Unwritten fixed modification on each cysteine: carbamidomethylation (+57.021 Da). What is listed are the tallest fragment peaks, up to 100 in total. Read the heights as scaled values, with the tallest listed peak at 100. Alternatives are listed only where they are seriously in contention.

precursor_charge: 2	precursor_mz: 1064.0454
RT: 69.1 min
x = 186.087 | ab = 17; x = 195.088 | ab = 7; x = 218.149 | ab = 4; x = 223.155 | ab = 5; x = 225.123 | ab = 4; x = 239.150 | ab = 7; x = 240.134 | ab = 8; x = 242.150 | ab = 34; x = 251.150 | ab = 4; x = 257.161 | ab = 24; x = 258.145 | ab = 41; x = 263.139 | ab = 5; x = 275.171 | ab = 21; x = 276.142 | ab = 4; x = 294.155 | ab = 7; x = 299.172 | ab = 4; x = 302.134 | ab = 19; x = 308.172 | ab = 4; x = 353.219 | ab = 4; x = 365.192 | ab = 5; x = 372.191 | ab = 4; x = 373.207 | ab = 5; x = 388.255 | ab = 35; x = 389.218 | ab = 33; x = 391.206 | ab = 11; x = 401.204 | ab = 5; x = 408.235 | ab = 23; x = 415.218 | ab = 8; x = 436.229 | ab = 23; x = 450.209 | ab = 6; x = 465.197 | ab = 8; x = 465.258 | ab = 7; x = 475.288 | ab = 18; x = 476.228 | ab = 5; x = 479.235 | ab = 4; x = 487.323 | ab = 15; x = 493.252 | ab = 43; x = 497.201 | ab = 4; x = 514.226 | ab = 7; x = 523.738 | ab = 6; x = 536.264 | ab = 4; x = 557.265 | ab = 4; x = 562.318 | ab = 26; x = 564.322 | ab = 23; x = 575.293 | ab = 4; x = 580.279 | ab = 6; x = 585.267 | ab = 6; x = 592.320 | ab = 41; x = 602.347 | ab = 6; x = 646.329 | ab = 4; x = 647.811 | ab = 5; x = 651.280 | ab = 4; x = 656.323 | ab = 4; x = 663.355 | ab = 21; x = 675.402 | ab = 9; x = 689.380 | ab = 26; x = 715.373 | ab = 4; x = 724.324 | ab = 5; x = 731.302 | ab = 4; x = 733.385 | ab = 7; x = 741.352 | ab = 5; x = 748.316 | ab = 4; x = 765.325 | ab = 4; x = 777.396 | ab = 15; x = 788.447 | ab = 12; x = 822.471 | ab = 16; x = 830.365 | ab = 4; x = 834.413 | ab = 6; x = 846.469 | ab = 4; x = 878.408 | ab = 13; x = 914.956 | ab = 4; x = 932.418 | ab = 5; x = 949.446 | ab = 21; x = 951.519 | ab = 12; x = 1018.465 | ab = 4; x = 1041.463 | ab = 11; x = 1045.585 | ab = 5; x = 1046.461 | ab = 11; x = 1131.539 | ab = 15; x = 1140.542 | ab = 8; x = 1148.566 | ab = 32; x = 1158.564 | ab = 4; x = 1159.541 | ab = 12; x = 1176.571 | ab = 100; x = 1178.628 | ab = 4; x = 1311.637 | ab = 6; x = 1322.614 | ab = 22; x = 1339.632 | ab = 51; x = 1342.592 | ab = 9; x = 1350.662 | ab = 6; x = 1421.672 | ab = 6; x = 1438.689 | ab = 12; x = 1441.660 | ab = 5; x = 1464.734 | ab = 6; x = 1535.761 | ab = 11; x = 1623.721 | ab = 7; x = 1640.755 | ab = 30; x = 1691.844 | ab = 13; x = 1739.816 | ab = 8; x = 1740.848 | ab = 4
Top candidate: ANLHGVANGDNLYVSDVIQK
P(correct): 99%
Could also be: n/a
Modifications: none
Bond coverage: 16 of 19
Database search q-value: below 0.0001
Matched peaks: 1176.571 (b12) | 1339.632 (b13) | 493.252 (b5) | 258.145 (y2-NH3) | 592.320 (b6) | 388.255 (y3) | 242.150 (internal-IQ) | 1640.755 (b16) | 689.380 (y6) | 257.161 (y2-H2O) | 436.229 (b4) | 564.322 (a6) | 408.235 (a4) | 1322.614 (b13-NH3) | 663.355 (b7) | 275.171 (y2) | 949.446 (b10) | 302.134 (internal-VSD) | 186.087 (b2) | 487.323 (y4) | 777.396 (b8) | 1691.844 (y16) | 951.519 (y8) | 788.447 (y7) | 1159.541 (b12-NH3) | 1438.689 (b14) | 1535.761 (y14) | 1046.461 (b11-NH3) | 415.218 (internal-SDVI) | 1739.816 (b17) | 465.197 (internal-YVSD) | 1623.721 (b16-NH3) | 294.155 (internal-HGV) | 465.258 (a5) | 195.088 (internal-HG) | 580.279 (b12-NH3++) | 834.413 (b9) | 602.347 (y5) | 1464.734 (y13) | 1311.637 (a13) | 523.738 (b11-NH3++) | 1421.672 (b14-NH3) | 223.155 (internal-LH-CO) | 365.192 (internal-NLH) | 401.204 (internal-VSDV) | 476.228 (b5-NH3) | 263.139 (internal-YV) | 932.418 (b10-NH3) | 251.150 (internal-LH) | 646.329 (b7-NH3) | 299.172 (b3) | 308.172 (internal-LHG) | 1178.628 (y10) | 1158.564 (b12-H2O) | 914.956 (y17++) | 575.293 (b6-NH3)

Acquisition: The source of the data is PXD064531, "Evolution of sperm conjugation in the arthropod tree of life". Recorded for this sample: organism: Cuerna striata; material: spermatostyles (pooled from several males); extract: SDS-PAGE gel slice, in-gel tryptic digest; fraction: gel slice 3. Protease used: trypsin. Data were collected on Orbitrap Fusion Lumos.